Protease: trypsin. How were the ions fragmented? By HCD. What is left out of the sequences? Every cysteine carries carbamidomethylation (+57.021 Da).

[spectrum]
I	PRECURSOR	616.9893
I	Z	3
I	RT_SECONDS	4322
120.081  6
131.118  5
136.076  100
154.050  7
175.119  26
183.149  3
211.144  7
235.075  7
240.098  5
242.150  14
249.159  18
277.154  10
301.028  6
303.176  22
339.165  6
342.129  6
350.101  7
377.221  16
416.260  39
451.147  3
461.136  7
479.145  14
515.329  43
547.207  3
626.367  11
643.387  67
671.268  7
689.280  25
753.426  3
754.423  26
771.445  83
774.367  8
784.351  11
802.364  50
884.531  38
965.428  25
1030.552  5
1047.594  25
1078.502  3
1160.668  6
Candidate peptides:
1. SM[Oxidation]DEPLLYLQQVLQR	confident
Modifications: oxidation on M2 | Formula: C81H133N21O26S | Theoretical neutral mass: 1847.9451 Da | Intensity explained: 90% | Cleavages seen: 12 of 14 | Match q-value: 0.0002
Peaks accounted for:
immonium Y: 136.076
y_6: 771.445
y_5: 643.387
b_7: 802.364
y_4: 515.329
y_3: 416.260
y_7: 884.531
y_6-NH3: 754.423
y_1: 175.119
b_6: 689.280
b_8: 965.428
y_8: 1047.594
y_2: 303.176
internal-LY-CO: 249.159
b_4: 479.145
internal-LQ: 242.150
b_7-H2O: 784.351
internal-LY: 277.154
a_7: 774.367
b_3: 350.101
internal-PL: 211.144
b_2: 235.075
b_6-H2O: 671.268
b_4-H2O: 461.136
internal-DEP: 342.129
y_9: 1160.668
internal-PL-CO: 183.149
b_9: 1078.502
a_4: 451.147